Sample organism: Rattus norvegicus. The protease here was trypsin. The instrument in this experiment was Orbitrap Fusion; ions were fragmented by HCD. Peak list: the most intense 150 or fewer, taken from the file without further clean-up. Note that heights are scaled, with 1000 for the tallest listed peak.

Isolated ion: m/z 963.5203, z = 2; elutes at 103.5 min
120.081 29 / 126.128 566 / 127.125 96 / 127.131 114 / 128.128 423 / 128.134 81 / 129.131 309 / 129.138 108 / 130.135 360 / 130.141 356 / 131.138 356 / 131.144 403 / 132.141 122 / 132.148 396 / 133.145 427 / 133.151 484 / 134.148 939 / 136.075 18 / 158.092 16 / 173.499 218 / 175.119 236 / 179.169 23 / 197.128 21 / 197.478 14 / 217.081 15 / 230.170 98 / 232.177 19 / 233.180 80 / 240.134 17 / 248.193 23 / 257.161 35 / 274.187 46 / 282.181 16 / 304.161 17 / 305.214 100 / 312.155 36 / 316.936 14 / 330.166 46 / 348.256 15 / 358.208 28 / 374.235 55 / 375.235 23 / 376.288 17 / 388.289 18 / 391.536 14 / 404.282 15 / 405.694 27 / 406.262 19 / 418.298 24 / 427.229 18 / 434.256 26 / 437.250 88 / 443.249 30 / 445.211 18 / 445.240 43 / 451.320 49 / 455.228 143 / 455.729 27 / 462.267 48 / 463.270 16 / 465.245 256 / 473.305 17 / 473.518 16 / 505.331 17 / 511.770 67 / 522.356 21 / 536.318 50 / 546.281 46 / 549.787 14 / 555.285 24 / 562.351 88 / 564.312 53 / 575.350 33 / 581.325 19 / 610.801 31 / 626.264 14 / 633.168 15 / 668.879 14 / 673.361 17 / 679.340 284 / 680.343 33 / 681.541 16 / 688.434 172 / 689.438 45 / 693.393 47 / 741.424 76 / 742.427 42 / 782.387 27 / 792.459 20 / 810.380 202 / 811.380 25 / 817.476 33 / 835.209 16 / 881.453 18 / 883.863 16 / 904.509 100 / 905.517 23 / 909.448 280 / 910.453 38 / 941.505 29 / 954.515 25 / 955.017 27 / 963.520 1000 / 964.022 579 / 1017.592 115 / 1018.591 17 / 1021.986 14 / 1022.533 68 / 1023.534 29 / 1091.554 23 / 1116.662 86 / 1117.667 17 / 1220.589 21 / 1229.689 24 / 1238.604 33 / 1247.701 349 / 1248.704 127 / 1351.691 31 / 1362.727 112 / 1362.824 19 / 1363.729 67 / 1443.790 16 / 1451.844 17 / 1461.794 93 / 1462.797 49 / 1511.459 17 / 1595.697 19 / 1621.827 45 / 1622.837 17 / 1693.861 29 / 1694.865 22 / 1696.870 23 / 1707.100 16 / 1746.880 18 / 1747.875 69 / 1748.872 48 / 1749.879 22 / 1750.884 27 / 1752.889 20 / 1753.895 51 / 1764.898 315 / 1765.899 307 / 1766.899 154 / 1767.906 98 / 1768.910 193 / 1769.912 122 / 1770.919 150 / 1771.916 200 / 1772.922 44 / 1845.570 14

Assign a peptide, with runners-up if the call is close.
  [+304.2071]-C[+57.0215]VDMVISELISTVR	0.99

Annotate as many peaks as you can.
- y1, 175.12
- y2, 274.19
- y4, 462.27
- y5, 575.35
- y6, 688.43
- y7, 817.48
- y8, 904.51
- y9, 1017.59
- y10, 1116.66
- y11, 1247.70
- y12, 1362.73
- y13, 1461.79
- b1, 465.25
- b2, 564.31
- b3, 679.34
- b4, 810.38
- b5, 909.45
- b6, 1022.53
- b8, 1238.60
- b9, 1351.69
- y1-17, 158.09
- y2-17, 257.16
- y3-17, 358.21
- y4-17, 445.24
- y11-18, 1229.69
- y12-17^2, 673.36
- y13-18, 1443.79
- b7-18, 1091.55
- b8-18, 1220.59
- a1, 437.25
- a2, 536.32
- a4, 782.39
- a5, 881.45
- p-18^2, 954.52
- p^2, 963.52
- internal SE, 217.08
- internal ISE-18, 312.16
- internal ISE, 330.17
- internal ISEL, 443.25
- internal VDMV, 445.21
- whole tag, 305.21
- tag reporter, 126.13
- tag reporter, 127.13
- tag reporter, 127.13
- tag reporter, 128.13
- tag reporter, 128.13
- tag reporter, 129.13
- tag reporter, 129.14
- tag reporter, 130.14
- tag reporter, 130.14
- tag reporter, 131.14
- tag reporter, 131.14
- tag reporter, 132.14
- tag reporter, 132.15
- tag reporter, 133.15
- tag reporter, 133.15
- tag reporter, 134.15
- y4+i, 463.27
- b3+i, 680.34
- y6+i, 689.44
- b4+i, 811.38
- y8+i, 905.52
- b5+i, 910.45
- p-18^2+i, 955.02
- p^2+i, 964.02
- y9+i, 1018.59
- b6+i, 1023.53
- y10+i, 1117.67
- y11+i, 1248.70
- y12+i, 1363.73
- y13+i, 1462.80

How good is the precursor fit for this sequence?
The theoretical value, m/z 963.5216, yields a relative error of -1.4 ppm.

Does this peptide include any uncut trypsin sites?
None present.